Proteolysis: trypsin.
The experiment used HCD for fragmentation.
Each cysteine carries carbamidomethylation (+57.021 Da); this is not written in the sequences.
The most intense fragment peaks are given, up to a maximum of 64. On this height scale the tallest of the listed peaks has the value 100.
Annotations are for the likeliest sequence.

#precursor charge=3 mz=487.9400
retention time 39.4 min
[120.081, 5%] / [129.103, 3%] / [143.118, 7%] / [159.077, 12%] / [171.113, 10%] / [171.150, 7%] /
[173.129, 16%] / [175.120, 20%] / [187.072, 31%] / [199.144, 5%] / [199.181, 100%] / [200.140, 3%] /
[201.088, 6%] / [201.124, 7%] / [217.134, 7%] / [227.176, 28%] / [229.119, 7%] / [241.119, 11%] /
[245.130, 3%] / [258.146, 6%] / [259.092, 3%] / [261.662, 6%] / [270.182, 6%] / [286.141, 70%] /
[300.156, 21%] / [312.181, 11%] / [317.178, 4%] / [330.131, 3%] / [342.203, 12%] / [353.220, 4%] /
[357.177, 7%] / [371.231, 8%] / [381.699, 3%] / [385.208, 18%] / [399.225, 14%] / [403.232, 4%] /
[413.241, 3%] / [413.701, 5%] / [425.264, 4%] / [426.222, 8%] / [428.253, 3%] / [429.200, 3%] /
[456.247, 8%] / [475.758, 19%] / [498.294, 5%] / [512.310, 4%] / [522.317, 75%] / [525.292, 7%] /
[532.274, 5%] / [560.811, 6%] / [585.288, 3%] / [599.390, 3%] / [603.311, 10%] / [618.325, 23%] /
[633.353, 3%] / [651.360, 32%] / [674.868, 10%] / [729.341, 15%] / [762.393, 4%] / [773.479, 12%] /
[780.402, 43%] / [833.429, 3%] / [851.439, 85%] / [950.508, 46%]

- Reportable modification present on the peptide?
  Yes, namely deamidation on Q8.

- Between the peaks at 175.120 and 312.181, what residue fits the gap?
  Between the peaks lies a gap of 137.061, matching histidine (H), for which the residue mass is 137.059.

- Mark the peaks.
  y1	175.120
y2	312.181
y3	425.264
y4	522.317
y4(2+)	261.662
y5	651.360
y6	780.402
y7	851.439
y7(2+)	426.222
y8	950.508
y8(2+)	475.758
y9(2+)	525.292
y10(2+)	560.811
y11(2+)	618.325
y12(2+)	674.868
b2	227.176
b3	342.203
b4	413.241
b5	512.310
y5-H2O	633.353
y5-H2O(2+)	317.178
y6-H2O	762.393
y6-H2O(2+)	381.699
y7-H2O	833.429
a2	199.181
AV-CO internal	143.118
DA-CO internal	159.077
AV internal	171.113
VV-CO internal	171.150
DA internal	187.072
VV internal	199.144
AQ[Deamidated] internal	201.088
LD-CO internal	201.124
LD internal	229.119
Q[Deamidated]E internal	259.092
AVV internal	270.182
DAV internal	286.141
LDA internal	300.156
AQ[Deamidated]E internal	330.131
DAVV internal	385.208
LDAV internal	399.225
VAQ[Deamidated]E internal	429.200

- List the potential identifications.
  ILDAVVAQ[Deamidated]EPLHR
Est. probability: 0.99
Next best: none

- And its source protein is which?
  116 kDa U5 small nuclear ribonucleoprotein component (EFTUD2, Q15029), residues 791 to 803.

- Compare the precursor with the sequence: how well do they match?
  Calculation gives m/z 487.9402, hence an error of -0.4 ppm.

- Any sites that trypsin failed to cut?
  Missed sites: 0.